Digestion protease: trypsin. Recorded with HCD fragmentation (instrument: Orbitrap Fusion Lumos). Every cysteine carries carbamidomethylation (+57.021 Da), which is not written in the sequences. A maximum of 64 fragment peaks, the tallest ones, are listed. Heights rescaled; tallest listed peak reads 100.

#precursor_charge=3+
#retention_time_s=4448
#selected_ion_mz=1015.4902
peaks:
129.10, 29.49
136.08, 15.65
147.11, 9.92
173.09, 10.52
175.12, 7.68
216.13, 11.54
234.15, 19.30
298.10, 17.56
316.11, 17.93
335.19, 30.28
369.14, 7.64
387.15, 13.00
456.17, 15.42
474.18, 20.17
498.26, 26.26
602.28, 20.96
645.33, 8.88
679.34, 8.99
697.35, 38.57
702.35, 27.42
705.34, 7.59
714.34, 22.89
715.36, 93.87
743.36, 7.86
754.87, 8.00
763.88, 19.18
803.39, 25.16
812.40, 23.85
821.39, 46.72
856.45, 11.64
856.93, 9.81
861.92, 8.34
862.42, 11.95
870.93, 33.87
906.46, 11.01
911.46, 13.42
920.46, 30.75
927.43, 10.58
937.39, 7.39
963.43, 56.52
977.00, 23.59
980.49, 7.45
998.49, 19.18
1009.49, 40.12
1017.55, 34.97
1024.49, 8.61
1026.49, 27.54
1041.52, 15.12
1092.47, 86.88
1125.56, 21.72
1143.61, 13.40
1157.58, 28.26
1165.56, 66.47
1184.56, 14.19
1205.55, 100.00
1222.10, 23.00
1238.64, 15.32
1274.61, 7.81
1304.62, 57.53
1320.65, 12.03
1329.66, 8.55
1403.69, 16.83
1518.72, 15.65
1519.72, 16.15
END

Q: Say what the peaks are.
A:
147.11  y(1)
234.15  y(2)
335.19  y(3)
498.26  y(4)
645.33  y(5)
702.35  y(6)
803.39  y(7)
963.43  y(8)
1092.47  y(9)
1205.55  y(10)
1304.62  y(11)
1403.69  y(12)
1518.72  y(13)
1165.56  y(20)^2+
1222.10  y(21)^2+
1329.66  y(23)^2+
316.11  b(3)
387.15  b(4)
474.18  b(5)
602.28  b(6)
715.36  b(7)
998.49  b(9)
1184.56  b(11)
714.34  b(13)^2+
763.88  b(14)^2+
821.39  b(15)^2+
870.93  b(16)^2+
920.46  b(17)^2+
977.00  b(18)^2+
1041.52  b(19)^2+
129.10  y(1)-H2O
216.13  y(2)-H2O
1320.65  y(23)-H2O^2+
298.10  b(3)-H2O
369.14  b(4)-H2O
456.17  b(5)-H2O
697.35  b(7)-H2O
980.49  b(9)-H2O
705.34  b(13)-H2O^2+
754.87  b(14)-H2O^2+
812.40  b(15)-H2O^2+
861.92  b(16)-H2O^2+
911.46  b(17)-H2O^2+
173.09  a(2)
1009.49  precursor-H2O^3+
136.08  imm. Y
862.42  b(16)-H2O^2+ isotope
1519.72  y(13) isotope

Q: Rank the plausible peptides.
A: EADASKLPWGEKDVDVVLECTGFYTSK
How sure: near certain

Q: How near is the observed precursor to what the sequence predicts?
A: Theoretical m/z 1015.4901; mass error +0.1 ppm.

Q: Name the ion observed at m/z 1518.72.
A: The ion at m/z 1518.72 is y(13), corresponding to the last 13 residues (DVVLECTGFYTSK), charge 1+.